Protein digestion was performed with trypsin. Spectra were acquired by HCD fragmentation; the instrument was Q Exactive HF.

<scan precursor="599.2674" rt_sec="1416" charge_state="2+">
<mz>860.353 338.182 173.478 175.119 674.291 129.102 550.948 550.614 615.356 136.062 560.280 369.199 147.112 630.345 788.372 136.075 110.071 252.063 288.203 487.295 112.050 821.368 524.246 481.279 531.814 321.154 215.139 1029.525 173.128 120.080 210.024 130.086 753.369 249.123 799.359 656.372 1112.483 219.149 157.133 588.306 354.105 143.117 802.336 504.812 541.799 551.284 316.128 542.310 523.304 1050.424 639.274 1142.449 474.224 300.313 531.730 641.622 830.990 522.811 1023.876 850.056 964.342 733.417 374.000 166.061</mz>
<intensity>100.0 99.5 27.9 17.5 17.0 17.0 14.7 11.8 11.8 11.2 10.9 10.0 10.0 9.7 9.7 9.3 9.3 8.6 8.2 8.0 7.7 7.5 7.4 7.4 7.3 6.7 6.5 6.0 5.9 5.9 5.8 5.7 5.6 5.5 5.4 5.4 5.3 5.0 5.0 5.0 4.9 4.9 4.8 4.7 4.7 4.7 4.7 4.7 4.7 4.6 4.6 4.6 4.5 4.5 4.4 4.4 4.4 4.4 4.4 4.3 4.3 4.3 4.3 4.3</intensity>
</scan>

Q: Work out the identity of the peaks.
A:
* 175.12 = y1
* 338.18 = y2
* 524.25 = y4
* 639.27 = y5
* 802.34 = y6
* 674.29 = b6
* 860.35 = b8
* 321.15 = y2-NH3
* 136.08 = immonium Y

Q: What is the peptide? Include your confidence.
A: (pyro)-QAGRYDADYR [near certain, 99%]

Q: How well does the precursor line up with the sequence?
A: Calculated m/z 599.2678 implies an error of -0.7 ppm.

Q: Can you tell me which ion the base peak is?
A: At m/z 860.353: b8, corresponding to the first 8 residues (QAGRYDAD), charge 1+.